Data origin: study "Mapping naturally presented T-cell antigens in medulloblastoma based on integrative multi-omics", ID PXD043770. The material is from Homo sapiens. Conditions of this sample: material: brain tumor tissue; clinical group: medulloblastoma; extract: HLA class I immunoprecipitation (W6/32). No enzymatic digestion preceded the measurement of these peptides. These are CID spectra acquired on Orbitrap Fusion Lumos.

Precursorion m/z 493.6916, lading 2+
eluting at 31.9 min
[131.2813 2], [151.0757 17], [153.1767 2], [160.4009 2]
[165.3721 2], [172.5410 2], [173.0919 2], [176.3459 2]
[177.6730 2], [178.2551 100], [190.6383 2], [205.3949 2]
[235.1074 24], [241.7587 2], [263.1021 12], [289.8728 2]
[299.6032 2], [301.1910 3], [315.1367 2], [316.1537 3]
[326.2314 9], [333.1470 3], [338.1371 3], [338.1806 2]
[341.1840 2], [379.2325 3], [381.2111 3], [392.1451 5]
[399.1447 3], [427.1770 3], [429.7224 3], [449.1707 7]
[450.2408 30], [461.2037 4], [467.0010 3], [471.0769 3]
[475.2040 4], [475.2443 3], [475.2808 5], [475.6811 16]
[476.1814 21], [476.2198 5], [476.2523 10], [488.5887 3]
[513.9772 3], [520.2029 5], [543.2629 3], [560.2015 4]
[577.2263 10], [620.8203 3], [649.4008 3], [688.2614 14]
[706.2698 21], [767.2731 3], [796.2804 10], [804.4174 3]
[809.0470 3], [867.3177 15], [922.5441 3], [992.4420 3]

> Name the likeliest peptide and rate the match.
DFEQEM[+15.9949]AT (high)

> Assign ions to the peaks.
{"173.0919": "y2-H2O", "235.1074": "a2", "263.1021": "b2", "338.1371": "y3", "392.1451": "b3", "449.1707": "y4-H2O", "476.1814": "internal QEM[+15.9949]A", "520.2029": "b4", "577.2263": "y5-H2O", "706.2698": "y6-H2O", "796.2804": "b6", "867.3177": "b7"}

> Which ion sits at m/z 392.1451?
m/z 392.1451 = b3; the first 3 residues (DFE), charge 1+.

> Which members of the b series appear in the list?
b2, b3, b4, b6 and b7.

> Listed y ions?
y3.